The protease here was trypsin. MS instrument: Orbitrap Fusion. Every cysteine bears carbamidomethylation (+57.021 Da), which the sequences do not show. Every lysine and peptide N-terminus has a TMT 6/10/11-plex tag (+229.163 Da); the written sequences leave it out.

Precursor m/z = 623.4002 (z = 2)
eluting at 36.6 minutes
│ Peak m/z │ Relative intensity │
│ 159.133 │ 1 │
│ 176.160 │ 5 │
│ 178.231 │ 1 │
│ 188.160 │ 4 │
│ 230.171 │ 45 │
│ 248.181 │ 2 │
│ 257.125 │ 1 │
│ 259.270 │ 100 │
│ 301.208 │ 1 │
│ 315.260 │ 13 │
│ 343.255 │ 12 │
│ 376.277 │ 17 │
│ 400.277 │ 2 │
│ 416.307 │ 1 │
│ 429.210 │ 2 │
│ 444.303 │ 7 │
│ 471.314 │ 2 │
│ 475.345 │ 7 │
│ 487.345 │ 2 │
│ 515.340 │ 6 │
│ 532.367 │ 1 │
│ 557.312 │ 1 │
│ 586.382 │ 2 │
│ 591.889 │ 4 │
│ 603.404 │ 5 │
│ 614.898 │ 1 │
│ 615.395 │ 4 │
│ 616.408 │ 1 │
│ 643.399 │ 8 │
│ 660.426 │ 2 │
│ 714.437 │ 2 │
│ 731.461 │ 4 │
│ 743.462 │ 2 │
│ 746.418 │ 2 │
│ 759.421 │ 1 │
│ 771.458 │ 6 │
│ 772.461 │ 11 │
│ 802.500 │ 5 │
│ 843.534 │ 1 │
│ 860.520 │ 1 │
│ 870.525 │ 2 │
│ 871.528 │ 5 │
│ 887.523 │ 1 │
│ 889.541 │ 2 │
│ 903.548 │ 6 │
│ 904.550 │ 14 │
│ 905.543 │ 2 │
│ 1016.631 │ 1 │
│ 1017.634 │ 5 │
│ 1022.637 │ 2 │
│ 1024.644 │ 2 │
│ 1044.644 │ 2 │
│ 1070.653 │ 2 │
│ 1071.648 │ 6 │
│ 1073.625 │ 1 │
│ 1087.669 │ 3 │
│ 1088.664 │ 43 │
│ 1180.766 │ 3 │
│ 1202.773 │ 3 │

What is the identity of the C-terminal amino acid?
K = lysine.

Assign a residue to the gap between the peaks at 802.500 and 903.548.
The residue mass of threonine (T) is 101.048, which matches the gap of 101.048.

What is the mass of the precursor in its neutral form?
By the relation M = (m/z − 1.00728) × 2, M is 1244.786 Da.

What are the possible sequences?
ITAQQVK
Assignment confidence: 99%
Other candidates: none found

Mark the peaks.
230.17: whole tag, 376.28: y1, 315.26: a1, 343.26: b1, 643.40: b4, 444.30: b2, 475.35: y2, 515.34: b3, 771.46: b5, 903.55: y6, 603.40: y3, 802.50: y5, 731.46: y4, 743.46: a5, 714.44: y4-NH3, 870.53: b6, 487.35: a3, 586.38: y3-NH3, 429.21: int TAQQ, 416.31: a2

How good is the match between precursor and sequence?
The theoretical value, m/z 623.4002, yields a relative error of 0.0 ppm.

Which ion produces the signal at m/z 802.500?
You are looking at y5 at m/z 802.500, which corresponds to the last 5 residues (AQQVK), charge 1+.

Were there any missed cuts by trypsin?
Zero.

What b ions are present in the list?
b1, b2, b3, b4, b5 and b6.